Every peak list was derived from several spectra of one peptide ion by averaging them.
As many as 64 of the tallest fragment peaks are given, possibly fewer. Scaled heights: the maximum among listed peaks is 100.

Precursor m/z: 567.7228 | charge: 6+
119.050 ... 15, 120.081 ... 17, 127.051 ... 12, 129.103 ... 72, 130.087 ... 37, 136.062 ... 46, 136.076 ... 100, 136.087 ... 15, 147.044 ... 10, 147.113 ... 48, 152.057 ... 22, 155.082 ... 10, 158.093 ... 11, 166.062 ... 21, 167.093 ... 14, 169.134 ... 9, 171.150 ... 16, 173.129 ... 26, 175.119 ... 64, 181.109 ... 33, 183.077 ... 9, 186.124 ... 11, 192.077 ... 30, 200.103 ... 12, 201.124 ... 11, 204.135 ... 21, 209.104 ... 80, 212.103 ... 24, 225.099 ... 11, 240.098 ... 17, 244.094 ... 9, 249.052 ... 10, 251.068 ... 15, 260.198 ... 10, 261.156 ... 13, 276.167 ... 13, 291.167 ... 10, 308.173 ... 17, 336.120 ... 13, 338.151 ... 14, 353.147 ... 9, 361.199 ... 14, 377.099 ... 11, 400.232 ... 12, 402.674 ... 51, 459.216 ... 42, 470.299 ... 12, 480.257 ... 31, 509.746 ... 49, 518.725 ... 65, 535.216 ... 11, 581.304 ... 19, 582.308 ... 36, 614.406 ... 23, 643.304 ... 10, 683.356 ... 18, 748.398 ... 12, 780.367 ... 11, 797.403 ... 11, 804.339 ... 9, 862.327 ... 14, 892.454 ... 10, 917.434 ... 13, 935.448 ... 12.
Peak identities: no ion series assigned
Suggested sequence: unknown

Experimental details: Source species: Escherichia coli. Frag. method: HCD.